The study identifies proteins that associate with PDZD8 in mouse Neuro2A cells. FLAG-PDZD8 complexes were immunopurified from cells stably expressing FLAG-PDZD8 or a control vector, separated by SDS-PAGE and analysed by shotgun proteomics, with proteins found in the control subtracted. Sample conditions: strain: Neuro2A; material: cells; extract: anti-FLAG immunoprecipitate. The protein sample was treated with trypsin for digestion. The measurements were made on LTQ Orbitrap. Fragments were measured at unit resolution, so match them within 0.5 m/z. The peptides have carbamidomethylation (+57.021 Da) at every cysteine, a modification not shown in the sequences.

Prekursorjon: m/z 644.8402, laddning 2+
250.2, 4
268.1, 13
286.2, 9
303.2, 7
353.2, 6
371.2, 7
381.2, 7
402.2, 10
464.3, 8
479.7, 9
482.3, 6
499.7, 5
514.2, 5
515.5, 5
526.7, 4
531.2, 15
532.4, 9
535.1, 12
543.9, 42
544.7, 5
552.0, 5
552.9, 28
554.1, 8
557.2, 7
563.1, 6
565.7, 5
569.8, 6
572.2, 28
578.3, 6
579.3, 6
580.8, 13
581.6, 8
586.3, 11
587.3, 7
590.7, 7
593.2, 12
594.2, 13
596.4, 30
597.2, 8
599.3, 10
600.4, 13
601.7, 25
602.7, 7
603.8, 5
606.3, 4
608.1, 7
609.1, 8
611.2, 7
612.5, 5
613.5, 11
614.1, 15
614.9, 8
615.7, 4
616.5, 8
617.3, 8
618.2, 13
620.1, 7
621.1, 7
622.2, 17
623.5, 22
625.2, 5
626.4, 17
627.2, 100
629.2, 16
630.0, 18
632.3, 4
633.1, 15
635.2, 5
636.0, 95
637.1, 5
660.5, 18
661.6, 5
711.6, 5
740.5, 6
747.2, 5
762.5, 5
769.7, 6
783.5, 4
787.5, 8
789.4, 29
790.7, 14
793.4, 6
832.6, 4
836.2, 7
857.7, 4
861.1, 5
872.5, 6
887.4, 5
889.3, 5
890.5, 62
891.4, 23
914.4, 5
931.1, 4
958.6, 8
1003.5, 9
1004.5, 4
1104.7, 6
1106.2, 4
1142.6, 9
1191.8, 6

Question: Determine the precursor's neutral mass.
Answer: 1287.666 Da. Working: subtract the proton mass 1.00728 from the m/z, then multiply by 2.

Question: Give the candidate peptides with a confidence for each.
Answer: PSTLTEEEVRK, 99%

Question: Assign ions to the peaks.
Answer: 303.2 is y2; 402.2 is y3; 531.2 is y4; 660.5 is y5; 789.4 is y6; 890.5 is y7; 1003.5 is y8; 1104.7 is y9; 552.9 is y9^2+; 596.4 is y10^2+; 286.2 is b3; 629.2 is b6; 887.4 is b8; 1142.6 is b10; 872.5 is y7-H2O; 543.9 is y9-H2O^2+; 268.1 is b3-H2O; 381.2 is b4-H2O; 482.3 is b5-H2O; 740.5 is b7-H2O; 371.2 is a4; 636.0 is precursor-H2O^2+; 661.6 is y5 isotope; 891.4 is y7 isotope; 1004.5 is y8 isotope

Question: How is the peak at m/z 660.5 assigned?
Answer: The m/z 660.5 peak is y5, meaning the last 5 residues (EEVRK), charge 1+.